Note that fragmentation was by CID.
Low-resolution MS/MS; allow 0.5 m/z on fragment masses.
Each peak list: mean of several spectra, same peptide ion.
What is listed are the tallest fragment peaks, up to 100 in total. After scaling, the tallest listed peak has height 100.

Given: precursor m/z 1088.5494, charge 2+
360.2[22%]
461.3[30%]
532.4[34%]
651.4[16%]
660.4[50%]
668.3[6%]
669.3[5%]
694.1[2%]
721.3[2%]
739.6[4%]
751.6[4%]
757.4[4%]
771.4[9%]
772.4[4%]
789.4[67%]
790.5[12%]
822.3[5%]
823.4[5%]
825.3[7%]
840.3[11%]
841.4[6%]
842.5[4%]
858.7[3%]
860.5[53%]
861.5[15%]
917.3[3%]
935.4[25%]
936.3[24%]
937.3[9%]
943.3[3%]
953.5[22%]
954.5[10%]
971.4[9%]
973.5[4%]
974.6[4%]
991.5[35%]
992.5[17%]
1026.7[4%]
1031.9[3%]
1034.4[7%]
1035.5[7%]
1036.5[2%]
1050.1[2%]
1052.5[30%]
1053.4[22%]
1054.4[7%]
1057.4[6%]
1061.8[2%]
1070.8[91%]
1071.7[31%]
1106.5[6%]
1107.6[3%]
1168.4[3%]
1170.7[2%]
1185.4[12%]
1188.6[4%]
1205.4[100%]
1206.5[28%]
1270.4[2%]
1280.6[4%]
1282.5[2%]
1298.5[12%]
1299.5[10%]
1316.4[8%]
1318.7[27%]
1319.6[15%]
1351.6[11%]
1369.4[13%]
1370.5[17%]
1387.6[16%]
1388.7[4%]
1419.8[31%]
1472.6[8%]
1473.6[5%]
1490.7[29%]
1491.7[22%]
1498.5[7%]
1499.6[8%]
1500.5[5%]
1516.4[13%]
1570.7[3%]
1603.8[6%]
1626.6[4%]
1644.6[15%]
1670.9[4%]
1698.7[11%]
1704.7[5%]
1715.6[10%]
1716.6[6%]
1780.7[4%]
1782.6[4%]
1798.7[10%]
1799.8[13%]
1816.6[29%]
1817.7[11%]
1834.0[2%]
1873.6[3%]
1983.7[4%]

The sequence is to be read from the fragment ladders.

Converting the precursor at m/z 1088.5494 (2+) to neutral mass gives 2175.084 Da.

y-ion ladder, read starting at the C-terminus, from H2O plus a proton (19.018):
y? 360.2: +341.2 = a gap, not read here
y? 461.3: +101.1 = T
y? 532.4: +71.1 = A
y? 660.4: +128.0 = K/Q
y? 789.4: +129.0 = E
y? 860.5: +71.1 = A
y? 991.5: +131.0 = M
y? 1106.5: +115.0 = D
y? 1205.4: +98.9 = V
y? 1318.7: +113.3 = L/I
y? 1419.8: +101.1 = T
y? 1490.7: +70.9 = A
y? 1603.8: +113.1 = L/I
y? 1834.0: +230.2 = possibly D + D, or E + T, or M + V (order not shown)
Intact peptide (MH+) less the final y ion: 342.1 = possibly R + W (order not shown)

b series | from N-terminus | start H+ (1.007):
b? 757.4: +756.4 = a gap, not read here
b? 971.4: +214.0 = possibly D + V, or L/I + T (order not shown)
b? 1070.8: +99.4 = V
b? 1387.6: +316.8 = possibly M + W (order not shown)

Together the steps give [gap 342.1][gap 230.2]LATLVDMAE(K/Q)AT[gap 341.2], with each open stretch written as its mass. L is written for L/I.

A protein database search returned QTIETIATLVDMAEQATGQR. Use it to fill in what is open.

QTI weighs 342.190, for the gap of 342.1.
ET weighs 230.090, for the gap of 230.2.
GQR weighs 341.181, for the gap of 341.2.
The peptide's calculated mass is 2175.084 Da.

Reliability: 0.99
Identified fragments: 360.2 is y3, 461.3 is y4, 532.4 is y5, 660.4 is y6, 668.3 is b6-H2O, 739.6 is b7-H2O, 757.4 is b7, 771.4 is y7-H2O, 789.4 is y7, 790.5 is y7 iso1, 840.3 is b8-H2O, 860.5 is y8, 861.5 is y8 iso1, 953.5 is b9-H2O, 971.4 is b9, 973.5 is y9-H2O, 991.5 is y9, 992.5 is y9 iso1, 1052.5 is b10-H2O, 1053.4 is b10-H2O iso1, 1070.8 is b10, 1071.7 is b10 iso1, 1106.5 is y10, 1107.6 is y10 iso1, 1188.6 is y11-NH3, 1205.4 is y11, 1206.5 is y11 iso1, 1318.7 is y12, 1319.6 is y12 iso1, 1387.6 is b13, 1388.7 is b13 iso1, 1419.8 is y13, 1490.7 is y14, 1491.7 is y14 iso1, 1603.8 is y15, 1799.8 is b17-NH3, 1834.0 is y17